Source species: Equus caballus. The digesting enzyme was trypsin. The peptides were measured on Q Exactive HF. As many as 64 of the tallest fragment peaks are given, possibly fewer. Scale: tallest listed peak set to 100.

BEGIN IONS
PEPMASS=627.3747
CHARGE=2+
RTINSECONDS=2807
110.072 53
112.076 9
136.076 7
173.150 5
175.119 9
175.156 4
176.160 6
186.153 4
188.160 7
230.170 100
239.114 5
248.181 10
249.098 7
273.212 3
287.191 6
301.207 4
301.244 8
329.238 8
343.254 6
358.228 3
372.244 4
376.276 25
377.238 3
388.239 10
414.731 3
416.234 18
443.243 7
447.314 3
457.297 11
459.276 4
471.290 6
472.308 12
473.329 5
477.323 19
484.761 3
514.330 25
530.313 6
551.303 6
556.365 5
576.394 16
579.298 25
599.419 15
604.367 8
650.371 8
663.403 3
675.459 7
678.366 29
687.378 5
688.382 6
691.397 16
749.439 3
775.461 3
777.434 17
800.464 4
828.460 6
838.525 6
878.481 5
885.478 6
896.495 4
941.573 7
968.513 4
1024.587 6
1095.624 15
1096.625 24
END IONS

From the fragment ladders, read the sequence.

A precursor at m/z 627.3747 with charge 2+ means a neutral mass of 1252.735 Da.

y ions, from the C-terminus, starting at water plus a proton (19.018):
y1 376.276: +357.258 = K(+229.16)
y2 477.323: +101.047 = T
y3 576.394: +99.071 = V
y4 675.459: +99.065 = V
y5 838.525: +163.066 = Y
What remains between the final y ion and the whole peptide (MH+)? 415.22 = perhaps A + D, or E + G, after taking off the terminal +229.16 (order unknown)

From a start of one proton (1.007), the b ions read from the N-terminal end:
b1 287.191: +286.184 = G with the terminal +229.16
b2 416.234: +129.043 = E
b3 579.298: +163.064 = Y
b4 678.366: +99.068 = V
b5 777.434: +99.068 = V
b6 878.481: +101.047 = T
The whole peptide (MH+ - H2O) lies 357.25 above the last b ion, matching K(+229.16)

The spectrum matches [TMT6plex]-GEYVVTK[TMT6plex], whose calculated mass is 1252.743 Da.

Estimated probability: 99%
Peak identities: y1 +K[TMT6plex] 376.276, y2 +T 477.323, y3 +V 576.394, y4 +V 675.459, y5 +Y 838.525, b1 +[TMT6plex]-G 287.191, b2 +E 416.234, b3 +Y 579.298, b4 +V 678.366, b5 +V 777.434, b6 +T 878.481, a2 388.239, a3 551.303, a4 650.371, a5 749.439, Imm-Y 136.076, cleaved tag 230.170